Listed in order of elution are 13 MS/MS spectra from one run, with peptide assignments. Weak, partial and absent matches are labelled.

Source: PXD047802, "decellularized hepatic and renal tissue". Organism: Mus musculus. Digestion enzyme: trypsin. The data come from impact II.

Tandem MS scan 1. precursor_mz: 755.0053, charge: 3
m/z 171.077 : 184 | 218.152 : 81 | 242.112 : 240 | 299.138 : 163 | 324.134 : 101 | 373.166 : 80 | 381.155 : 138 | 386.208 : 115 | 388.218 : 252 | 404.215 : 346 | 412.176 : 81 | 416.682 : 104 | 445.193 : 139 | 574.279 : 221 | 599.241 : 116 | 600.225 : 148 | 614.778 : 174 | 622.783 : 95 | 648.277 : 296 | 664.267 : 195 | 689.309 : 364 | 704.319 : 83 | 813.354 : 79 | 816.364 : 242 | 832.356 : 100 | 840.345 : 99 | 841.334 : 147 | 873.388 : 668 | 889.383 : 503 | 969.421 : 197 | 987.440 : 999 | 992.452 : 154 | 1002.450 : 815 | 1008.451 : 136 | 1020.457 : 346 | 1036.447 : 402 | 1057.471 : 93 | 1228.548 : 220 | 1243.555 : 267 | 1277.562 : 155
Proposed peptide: GEHGP[+15.9949]P[+15.9949]GPAGFP[+15.9949]GAP[+15.9949]GQNGEP[+15.9949]GAK 20%; else GEHGPP[+15.9949]GP[+15.9949]AGFP[+15.9949]GAP[+15.9949]GQNGEP[+15.9949]GAK 10%; else something else 70%
The fragments leave the site open.
Precursor neutral mass: 2261.994 Da
Interpreted peaks for the leading candidate: 218.152 y2; 242.112 int P[+15.9949]GA; 324.134 b3; 381.155 b4; 388.218 y4; 416.682 b9(2+); 445.193 b10(2+); 574.279 y6; 599.241 int P[+15.9949]GQNGE; 664.267 b7; 832.356 b9; 889.383 b10; 969.421 y10-NH3; 1008.451 a11; 1036.447 b11; 1057.471 y11; 1277.562 b14

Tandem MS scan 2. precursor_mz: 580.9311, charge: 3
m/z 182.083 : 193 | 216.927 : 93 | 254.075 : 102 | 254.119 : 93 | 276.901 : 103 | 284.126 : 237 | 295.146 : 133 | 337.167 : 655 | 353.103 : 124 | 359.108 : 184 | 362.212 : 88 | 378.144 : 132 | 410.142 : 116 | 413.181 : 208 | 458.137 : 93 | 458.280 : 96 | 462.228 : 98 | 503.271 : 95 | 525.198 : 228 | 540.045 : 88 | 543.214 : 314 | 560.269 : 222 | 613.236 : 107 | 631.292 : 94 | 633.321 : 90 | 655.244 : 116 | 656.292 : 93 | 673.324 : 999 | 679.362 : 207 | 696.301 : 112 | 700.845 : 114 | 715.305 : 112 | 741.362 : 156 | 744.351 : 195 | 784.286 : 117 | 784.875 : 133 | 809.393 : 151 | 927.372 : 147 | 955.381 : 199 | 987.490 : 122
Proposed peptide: DGSPGEP[+15.9949]GANGLP[+15.9949]GAAGER 35%; else something else 65%
Precursor neutral mass: 1739.771 Da
Interpreted peaks: 284.126 int PGE; 337.167 y7(2+); 413.181 int P[+15.9949]GANG; 525.198 b6-H2O; 543.214 b6; 560.269 y6; 656.292 y7-NH3; 673.324 y7; 741.362 y16(2+); 784.875 y17(2+); 955.381 b11

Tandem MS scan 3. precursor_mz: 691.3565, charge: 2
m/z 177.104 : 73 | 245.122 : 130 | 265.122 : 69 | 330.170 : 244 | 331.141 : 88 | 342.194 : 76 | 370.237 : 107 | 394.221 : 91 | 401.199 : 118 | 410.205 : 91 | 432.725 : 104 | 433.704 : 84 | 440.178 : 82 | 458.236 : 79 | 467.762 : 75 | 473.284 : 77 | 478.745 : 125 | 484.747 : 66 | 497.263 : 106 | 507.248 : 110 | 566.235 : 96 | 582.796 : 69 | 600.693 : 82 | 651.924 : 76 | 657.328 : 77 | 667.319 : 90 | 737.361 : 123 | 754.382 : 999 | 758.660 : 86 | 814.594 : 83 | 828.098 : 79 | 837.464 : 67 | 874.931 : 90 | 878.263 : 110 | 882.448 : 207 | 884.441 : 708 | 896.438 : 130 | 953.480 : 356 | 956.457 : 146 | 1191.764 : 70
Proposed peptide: SLEVAQPGPSSGPR 90%
Error: -0.9 ppm | Intensity explained: 38% | Backbone bonds with an ion: 5 of 13 | Source protein: Basement membrane-specific heparan sulfate proteoglycan core protein (Hspg2, E9PZ16) | Position in protein: 1510-1523 | Precursor neutral mass: 1380.698 Da
Interpreted peaks: 330.170 b3; 432.725 y9-H2O(2+); 582.796 y12-NH3(2+); 657.328 y7; 737.361 y8-NH3; 754.382 y8; 882.448 y9; 953.480 y10

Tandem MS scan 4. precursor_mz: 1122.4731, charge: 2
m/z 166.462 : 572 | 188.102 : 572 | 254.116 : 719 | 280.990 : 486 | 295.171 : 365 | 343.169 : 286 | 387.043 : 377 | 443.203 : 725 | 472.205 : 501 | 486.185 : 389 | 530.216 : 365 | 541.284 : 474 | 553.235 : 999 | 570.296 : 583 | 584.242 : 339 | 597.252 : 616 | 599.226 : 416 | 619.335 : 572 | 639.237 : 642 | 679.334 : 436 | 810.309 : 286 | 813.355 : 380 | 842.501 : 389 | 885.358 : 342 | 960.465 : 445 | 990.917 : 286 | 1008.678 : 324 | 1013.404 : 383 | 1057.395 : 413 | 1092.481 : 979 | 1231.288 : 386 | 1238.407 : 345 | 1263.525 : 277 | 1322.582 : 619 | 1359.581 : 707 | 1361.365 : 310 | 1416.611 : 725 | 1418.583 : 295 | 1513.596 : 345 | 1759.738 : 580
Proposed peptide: GEP[+15.9949]GEP[+15.9949]GTAGPP[+15.9949]GPSVGDEDSMR 35%; else something else 65%
Precursor neutral mass: 2242.932 Da
Interpreted peaks: 486.185 b5; 599.226 b6; 885.358 b10; 1092.481 y10; 1359.581 y13; 1416.611 y14

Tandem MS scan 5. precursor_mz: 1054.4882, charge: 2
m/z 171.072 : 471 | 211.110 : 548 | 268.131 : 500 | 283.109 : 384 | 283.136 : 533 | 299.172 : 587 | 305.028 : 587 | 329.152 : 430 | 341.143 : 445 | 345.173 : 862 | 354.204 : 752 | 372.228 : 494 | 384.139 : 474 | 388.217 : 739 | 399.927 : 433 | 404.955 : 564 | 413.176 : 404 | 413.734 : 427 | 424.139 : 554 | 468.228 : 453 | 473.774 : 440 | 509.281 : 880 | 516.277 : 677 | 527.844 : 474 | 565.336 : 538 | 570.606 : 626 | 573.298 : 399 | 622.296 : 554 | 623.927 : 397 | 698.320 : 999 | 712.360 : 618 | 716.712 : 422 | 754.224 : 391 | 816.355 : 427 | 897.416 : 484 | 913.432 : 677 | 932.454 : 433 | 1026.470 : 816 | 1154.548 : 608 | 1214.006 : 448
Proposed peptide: GEAGPP[+15.9949]GPAGFAGP[+15.9949]PGADGQP[+15.9949]GAK 20%; else GEAGPP[+15.9949]GPAGFAGPP[+15.9949]GADGQP[+15.9949]GAK 15%; else something else 65%
The fragments leave the site open.
Precursor neutral mass: 2106.962 Da
Interpreted peaks for the leading candidate: 341.143 int PGAD; 388.217 y4; 516.277 y5; 573.298 y6; 897.416 y20(2+); 913.432 y10; 1026.470 y11; 1154.548 y13

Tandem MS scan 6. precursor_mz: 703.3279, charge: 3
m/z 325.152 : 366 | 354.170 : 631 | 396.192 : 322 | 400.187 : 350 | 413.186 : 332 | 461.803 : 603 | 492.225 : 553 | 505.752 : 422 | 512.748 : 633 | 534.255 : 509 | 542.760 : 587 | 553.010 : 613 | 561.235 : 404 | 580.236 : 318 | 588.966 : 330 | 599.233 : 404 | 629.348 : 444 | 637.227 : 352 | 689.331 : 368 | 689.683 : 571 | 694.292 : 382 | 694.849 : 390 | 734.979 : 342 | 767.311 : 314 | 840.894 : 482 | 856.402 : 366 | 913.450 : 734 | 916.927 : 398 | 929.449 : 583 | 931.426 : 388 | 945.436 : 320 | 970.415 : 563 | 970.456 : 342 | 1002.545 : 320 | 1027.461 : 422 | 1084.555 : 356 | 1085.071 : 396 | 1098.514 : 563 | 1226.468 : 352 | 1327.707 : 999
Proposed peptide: GEAGP[+15.9949]P[+15.9949]GPAGFAGPP[+15.9949]GADGQPGAK 15%; else GEAGP[+15.9949]P[+15.9949]GPAGFAGPPGADGQP[+15.9949]GAK 15%; else something else 70%
The fragments leave the site open.
Precursor neutral mass: 2106.962 Da
Interpreted peaks for the leading candidate: 505.752 y11(2+); 534.255 y12(2+); 580.236 b7-H2O; 840.894 y19(2+); 913.450 y10; 916.927 y21-H2O(2+); 970.415 b11

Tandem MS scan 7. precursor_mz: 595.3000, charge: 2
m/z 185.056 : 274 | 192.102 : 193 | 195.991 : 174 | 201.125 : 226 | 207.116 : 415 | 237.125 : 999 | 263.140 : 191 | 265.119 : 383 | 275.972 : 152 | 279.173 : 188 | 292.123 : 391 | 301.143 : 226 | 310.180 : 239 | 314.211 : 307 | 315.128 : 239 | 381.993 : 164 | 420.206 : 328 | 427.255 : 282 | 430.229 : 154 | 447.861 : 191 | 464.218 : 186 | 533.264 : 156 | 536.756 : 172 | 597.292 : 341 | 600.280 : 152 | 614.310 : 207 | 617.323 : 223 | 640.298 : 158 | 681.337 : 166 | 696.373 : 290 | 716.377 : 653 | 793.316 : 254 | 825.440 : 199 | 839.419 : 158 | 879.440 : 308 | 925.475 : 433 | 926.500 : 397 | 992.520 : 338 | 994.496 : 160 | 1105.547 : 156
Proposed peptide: TYTQVTWYK 95%
Error: +3.3 ppm | Intensity explained: 26% | Backbone bonds with an ion: 4 of 8 | Source protein: Basement membrane-specific heparan sulfate proteoglycan core protein (Hspg2, E9PZ16) | Position in protein: 2077-2085 | Precursor neutral mass: 1188.585 Da
Interpreted peaks: 237.125 a2; 265.119 b2; 310.180 y2; 430.229 int TQVT; 597.292 y4; 696.373 y5; 925.475 y7

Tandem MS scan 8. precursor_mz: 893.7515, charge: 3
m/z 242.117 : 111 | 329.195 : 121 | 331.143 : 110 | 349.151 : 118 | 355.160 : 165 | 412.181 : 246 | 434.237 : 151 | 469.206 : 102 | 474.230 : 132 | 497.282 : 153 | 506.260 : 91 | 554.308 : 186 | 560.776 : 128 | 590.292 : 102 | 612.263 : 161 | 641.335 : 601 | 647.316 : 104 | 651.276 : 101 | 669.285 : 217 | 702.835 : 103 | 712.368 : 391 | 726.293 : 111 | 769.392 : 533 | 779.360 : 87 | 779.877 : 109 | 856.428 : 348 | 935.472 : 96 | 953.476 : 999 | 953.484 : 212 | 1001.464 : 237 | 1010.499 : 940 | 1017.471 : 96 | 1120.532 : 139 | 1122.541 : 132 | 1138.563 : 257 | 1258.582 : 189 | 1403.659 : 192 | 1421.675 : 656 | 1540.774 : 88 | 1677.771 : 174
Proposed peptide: GFSGLQGPP[+15.9949]GSP[+15.9949]GSPGEQGPSGASGPAGPR 65%; else something else 35%
Precursor neutral mass: 2678.233 Da
Interpreted peaks: 329.195 y3; 331.143 b4-H2O; 349.151 b4; 355.160 int PP[+15.9949]GS; 412.181 int PGEQ; 469.206 int PGEQG; 497.282 y5; 554.308 y6; 560.776 y13-H2O(2+); 590.292 b6; 641.335 y7; 647.316 b7; 702.835 y16-NH3(2+); 712.368 y8; 769.392 y9; 856.428 y10; 935.472 y11-H2O; 953.476 y11; 1001.464 b11; 1010.499 y12; 1120.532 y13-H2O; 1138.563 y13; 1258.582 b14; 1403.659 y16-H2O; 1421.675 y16

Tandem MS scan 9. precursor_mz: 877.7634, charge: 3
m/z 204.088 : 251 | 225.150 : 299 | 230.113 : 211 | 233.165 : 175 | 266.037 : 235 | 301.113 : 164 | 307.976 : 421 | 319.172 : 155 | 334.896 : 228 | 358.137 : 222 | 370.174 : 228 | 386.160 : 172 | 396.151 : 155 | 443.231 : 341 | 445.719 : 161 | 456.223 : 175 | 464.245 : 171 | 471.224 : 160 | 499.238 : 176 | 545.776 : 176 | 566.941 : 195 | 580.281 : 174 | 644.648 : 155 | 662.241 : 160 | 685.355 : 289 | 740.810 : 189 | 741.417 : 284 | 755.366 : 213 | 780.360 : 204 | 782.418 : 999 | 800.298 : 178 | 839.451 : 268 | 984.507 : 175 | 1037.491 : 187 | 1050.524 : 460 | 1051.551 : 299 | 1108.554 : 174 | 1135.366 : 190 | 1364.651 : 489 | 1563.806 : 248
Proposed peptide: GENGIVGPTGSVGAAGP[+15.9949]SGPNGPP[+15.9949]GPVGSR 30%; else something else 70%
Precursor neutral mass: 2630.268 Da
Interpreted peaks: 301.113 b3; 319.172 y3; 358.137 b4; 471.224 b5; 545.776 y12-NH3(2+); 685.355 y7; 782.418 y8; 839.451 y9; 1050.524 y11; 1364.651 y15

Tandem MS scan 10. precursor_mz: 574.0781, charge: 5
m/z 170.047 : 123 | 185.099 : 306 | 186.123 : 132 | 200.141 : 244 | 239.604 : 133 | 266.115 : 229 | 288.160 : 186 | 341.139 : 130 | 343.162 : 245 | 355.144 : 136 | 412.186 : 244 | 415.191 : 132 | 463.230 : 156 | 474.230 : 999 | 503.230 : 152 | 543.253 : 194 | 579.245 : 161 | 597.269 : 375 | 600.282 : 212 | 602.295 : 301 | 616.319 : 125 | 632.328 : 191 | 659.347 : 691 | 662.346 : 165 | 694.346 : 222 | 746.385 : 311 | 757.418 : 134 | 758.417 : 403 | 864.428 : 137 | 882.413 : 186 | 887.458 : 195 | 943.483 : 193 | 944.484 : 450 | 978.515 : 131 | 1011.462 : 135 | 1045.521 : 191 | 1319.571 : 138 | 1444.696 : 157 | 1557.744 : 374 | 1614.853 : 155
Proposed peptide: GEQGPAGPP[+15.9949]GFQGLP[+15.9949]GPSGTTGEVGKP[+15.9949]GER 35%; else something else 65%
Precursor neutral mass: 2865.354 Da
Interpreted peaks: 186.123 int GK; 343.162 int PSGT; 463.230 y14(3+); 474.230 y4; 543.253 int PP[+15.9949]GFQ; 579.245 b7-H2O; 597.269 b7; 602.295 y12(2+); 659.347 y6; 694.346 y14(2+); 758.417 y7; 864.428 y18(2+); 887.458 y8; 944.484 y9; 1011.462 b11; 1045.521 y10; 1444.696 y15; 1557.744 y16

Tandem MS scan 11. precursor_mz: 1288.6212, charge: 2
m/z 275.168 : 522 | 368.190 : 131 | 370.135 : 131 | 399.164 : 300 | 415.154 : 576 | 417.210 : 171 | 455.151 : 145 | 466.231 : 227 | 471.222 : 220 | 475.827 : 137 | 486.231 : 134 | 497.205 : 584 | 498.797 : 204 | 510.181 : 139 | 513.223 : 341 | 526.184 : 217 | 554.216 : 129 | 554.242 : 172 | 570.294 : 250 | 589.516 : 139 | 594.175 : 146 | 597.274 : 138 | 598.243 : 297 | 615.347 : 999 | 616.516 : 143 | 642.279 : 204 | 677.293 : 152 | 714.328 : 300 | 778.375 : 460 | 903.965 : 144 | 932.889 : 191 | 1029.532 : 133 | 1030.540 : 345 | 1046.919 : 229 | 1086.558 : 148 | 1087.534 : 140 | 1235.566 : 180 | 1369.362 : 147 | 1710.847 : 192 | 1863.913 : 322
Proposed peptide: GNDGAVGAAGPP[+15.9949]GPTGPTGPP[+15.9949]GFP[+15.9949]GAVGAK 30%; else something else 70%
Precursor neutral mass: 2575.228 Da
Interpreted peaks: 275.168 y3; 415.154 b5; 466.231 int PP[+15.9949]GPT; 497.205 b6-NH3; 554.216 b7-NH3; 615.347 y7; 642.279 b8; 903.965 y20(2+); 1029.532 y11; 1086.558 y12; 1235.566 b15; 1863.913 y21

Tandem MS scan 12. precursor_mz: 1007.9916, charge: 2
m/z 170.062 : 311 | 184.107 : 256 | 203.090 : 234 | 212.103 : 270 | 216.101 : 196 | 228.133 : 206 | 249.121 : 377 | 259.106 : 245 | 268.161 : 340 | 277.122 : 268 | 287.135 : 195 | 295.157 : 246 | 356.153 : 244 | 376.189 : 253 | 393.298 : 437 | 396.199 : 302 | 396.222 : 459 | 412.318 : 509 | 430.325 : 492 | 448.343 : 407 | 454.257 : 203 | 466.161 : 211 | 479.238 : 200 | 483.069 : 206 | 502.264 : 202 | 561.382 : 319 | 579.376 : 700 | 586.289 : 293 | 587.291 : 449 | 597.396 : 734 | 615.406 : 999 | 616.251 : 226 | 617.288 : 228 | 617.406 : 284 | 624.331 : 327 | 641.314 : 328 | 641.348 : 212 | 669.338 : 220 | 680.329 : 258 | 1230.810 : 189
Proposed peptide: none found
Precursor neutral mass: 2013.969 Da

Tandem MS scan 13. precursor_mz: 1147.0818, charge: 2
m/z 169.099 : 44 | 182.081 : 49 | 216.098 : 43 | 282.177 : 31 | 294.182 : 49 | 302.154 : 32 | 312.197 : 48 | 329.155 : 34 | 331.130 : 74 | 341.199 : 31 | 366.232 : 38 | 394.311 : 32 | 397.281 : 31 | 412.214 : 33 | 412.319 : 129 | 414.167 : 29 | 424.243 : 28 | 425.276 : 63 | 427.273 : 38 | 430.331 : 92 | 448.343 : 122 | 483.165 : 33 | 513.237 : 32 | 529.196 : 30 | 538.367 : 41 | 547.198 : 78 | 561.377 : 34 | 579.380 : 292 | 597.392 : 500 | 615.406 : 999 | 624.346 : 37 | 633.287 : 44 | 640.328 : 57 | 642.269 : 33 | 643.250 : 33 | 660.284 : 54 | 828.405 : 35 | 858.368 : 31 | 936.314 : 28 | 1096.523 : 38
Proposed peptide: SENTDIPTLLIPAITAADAGFY 85%; else something else 15%
Error: -1.5 ppm | Intensity explained: 14% | Backbone bonds with an ion: 7 of 21 | Source protein: Basement membrane-specific heparan sulfate proteoglycan core protein (Hspg2, E9PZ16) | Position in protein: 2001-2022 | Precursor neutral mass: 2292.149 Da
Interpreted peaks: 182.081 y1; 329.155 y2; 331.130 b3; 414.167 b4-H2O; 529.196 b5-H2O; 547.198 b5; 642.269 b6-H2O; 643.250 b6-NH3; 660.284 b6; 858.368 b8; 1096.523 y11